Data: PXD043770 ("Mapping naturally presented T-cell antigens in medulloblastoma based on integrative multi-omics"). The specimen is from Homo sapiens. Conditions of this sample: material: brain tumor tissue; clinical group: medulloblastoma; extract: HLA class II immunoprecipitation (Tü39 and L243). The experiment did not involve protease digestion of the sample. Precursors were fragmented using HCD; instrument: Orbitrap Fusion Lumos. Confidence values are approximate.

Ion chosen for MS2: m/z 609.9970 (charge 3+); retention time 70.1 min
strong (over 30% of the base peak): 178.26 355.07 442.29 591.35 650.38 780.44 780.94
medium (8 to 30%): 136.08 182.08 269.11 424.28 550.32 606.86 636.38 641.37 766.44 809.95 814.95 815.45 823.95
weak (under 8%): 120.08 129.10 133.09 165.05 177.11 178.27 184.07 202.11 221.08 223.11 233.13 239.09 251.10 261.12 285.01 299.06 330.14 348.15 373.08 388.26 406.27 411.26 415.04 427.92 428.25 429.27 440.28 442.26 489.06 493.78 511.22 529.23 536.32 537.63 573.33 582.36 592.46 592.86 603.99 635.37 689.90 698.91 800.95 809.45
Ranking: {"GPRRYTIAALLSPYSY": "90%"}
Calculated monoisotopic mass: 1826.9679 Da
Mass error: +0.7 ppm
Share of listed intensity explained: 41%
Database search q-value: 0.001
Taxon: Homo sapiens
Measured neutral mass: 1826.969 Da
Matched peaks: 136.08 [Y immonium], 182.08 [y1], 251.10 [y2-H2O], 269.11 [y2], 330.14 [internal SPY-H2O], 348.15 [internal SPY], 411.26 [internal LLSP], 493.78 [b9++], 511.22 [y4-H2O], 529.23 [y4], 550.32 [b10++], 603.99 [prec-H2O+++], 606.86 [b11++], 641.37 [b12-H2O++], 650.38 [b12++], 689.90 [b13-H2O++], 698.91 [b13++], 780.44 [b14++], 780.94 [b14++ M+1], 814.95 [b15-H2O++], 815.45 [b15-H2O++ M+1], 823.95 [b15++]